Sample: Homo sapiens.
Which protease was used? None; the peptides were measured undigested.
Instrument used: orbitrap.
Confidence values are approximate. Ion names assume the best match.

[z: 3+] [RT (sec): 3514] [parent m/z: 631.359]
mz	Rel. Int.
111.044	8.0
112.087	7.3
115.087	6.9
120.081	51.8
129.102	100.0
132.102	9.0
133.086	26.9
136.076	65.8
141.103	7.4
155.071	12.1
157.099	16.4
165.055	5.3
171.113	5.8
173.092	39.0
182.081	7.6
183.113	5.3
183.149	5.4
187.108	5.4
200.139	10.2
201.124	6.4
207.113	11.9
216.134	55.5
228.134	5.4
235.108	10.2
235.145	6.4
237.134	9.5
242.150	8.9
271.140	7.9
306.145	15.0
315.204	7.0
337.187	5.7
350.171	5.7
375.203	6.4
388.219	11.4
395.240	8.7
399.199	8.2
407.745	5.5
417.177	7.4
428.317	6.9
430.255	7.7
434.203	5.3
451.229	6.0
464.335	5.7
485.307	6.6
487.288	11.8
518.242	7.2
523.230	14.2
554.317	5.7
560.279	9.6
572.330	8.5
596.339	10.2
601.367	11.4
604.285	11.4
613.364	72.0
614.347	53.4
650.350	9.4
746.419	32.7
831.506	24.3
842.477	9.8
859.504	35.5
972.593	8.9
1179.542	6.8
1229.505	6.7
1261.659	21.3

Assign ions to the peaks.
ion	m/z
y2 +PG	173.092
y4 +SK	388.219
y5 +V	487.288
y6 +Y	650.350
b2^2+ +KK	129.102
b4 +EV	485.307
b6 +FN	746.419
b7 +I	859.504
b7^2+	430.255
b8 +L	972.593
y5-18^2+	235.145
b7-17	842.477
a7	831.506
int QAA	271.140
int AAY	306.145
int VSK	315.204
int YVS	350.171
int FNI	375.203
int QAAY	434.203
imm(F)	120.081
imm(Y)	136.076

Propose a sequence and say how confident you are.
KKEVFNILQAAYVSKPG - 99%

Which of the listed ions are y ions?
y2, y4, y5 and y6.

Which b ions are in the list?
b2, b4, b6, b7 and b8.

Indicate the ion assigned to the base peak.
The annotation at m/z 129.102 is b2^2+, which stands for the first 2 residues (KK), charge 2+.

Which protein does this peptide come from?
Hepatocyte growth factor receptor (MET, P08581), residues 310 to 326.